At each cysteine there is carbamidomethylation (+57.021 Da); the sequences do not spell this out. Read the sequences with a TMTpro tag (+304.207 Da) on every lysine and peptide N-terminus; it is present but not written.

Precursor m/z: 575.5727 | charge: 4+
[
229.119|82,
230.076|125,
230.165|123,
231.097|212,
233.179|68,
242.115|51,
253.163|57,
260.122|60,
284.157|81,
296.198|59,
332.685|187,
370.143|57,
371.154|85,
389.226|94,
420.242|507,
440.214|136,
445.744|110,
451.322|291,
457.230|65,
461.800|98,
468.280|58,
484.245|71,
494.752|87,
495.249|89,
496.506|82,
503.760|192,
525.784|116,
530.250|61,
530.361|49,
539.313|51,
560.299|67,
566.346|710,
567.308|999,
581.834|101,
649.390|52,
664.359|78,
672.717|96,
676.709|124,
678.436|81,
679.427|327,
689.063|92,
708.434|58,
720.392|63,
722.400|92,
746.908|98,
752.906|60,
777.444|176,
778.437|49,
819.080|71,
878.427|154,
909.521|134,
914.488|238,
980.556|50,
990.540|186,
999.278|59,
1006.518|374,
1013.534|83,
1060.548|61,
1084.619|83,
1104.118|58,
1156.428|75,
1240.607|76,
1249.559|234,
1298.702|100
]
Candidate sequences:
* DFPLNDLLSATELDK (very high, 99%)
Modifications: only the fixed ones
Chemical formula: C91[13C]14H169N19[15N]4O33
Bond coverage: 10 of 14
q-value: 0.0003
Protein: Cytoplasmic dynein 1 heavy chain 1 (DYNC1H1, Q14204)
Species: Homo sapiens
Order not fixed by the main ion series: N5-D6, L7-S9, T11-E12
Annotated peaks: y1 (451.32), y2 (566.35), y3 (679.43), y5 (909.52), y6 (980.56), b1 (420.24), b2 (567.31), b3 (664.36), b4 (777.44), b6 (1006.52), y7-NH3 2+ (525.78), y8-H2O 2+ (581.83), y11-H2O 2+ (752.91), a2 (539.31), int(DL) (229.12), int(ND) (230.08), int(TE) (231.10), int(SAT-H2O) (242.12), int(SAT) (260.12), int(PLND) (440.21)

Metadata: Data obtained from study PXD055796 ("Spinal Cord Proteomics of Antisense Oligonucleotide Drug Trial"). Origin (species): Homo sapiens. The sample: run type: fraction series; material: spinal cord tissue; extract: high-pH reversed-phase peptide fraction; fraction: 87. The proteins were cleaved with trypsin. Spectra were acquired by HCD fragmentation; the instrument was Orbitrap Astral.